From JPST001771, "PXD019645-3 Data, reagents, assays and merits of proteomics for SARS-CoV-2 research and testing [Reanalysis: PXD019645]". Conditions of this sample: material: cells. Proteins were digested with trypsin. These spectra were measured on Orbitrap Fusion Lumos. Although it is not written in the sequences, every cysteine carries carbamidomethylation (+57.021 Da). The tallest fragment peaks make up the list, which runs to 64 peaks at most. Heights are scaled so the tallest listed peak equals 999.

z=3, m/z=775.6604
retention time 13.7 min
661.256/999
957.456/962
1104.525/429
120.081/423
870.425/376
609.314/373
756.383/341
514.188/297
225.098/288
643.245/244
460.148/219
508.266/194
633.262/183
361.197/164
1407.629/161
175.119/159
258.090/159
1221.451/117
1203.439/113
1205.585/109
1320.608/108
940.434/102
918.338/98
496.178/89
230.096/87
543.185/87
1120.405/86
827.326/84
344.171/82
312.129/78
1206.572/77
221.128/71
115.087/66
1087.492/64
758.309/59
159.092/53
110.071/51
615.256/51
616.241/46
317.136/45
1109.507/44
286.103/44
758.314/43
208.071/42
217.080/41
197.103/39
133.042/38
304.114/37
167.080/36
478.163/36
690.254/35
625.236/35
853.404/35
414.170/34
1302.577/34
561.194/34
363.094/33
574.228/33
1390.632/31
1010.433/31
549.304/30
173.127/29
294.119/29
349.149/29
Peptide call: SHSSDFPCSDTFSNFTFWR - 99%
PTMs: only the fixed ones
Molecular formula: C104H137N27O33S
Calculated monoisotopic mass: 2323.9593 Da
Precursor error: +0.0 ppm
Explained intensity: 87%
Backbone bonds with an ion: 16 of 18
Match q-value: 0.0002
Annotated peaks: 661.256 b6 | 957.456 y7 | 1104.525 y8 | 120.081 Imm-F | 870.425 y6 | 609.314 y4 | 756.383 y5 | 514.188 b5 | 225.098 b2 | 643.245 b6-18 | 460.148 int PCSD | 508.266 y3 | 633.262 a6 | 361.197 y2 | 1407.629 y11 | 175.119 y1 | 258.090 int PC | 1221.451 b11 | 1203.439 b11-18 | 1320.608 y10 | 940.434 y7-17 | 918.338 b8 | 496.178 b5-18 | 230.096 int PC-28 | 1120.405 b10 | 344.171 y2-17 | 312.129 b3 | 1087.492 y8-17 | 758.309 b7 | 159.092 Imm-W | 110.071 Imm-H | 286.103 int SDT-18 | 217.080 int DT | 197.103 a2 | 133.042 Imm-C(cam) | 304.114 int SDT | 853.404 y6-17 | 561.194 int PCSDT | 363.094 int CSD | 294.119 b3-18 | 349.149 int FSN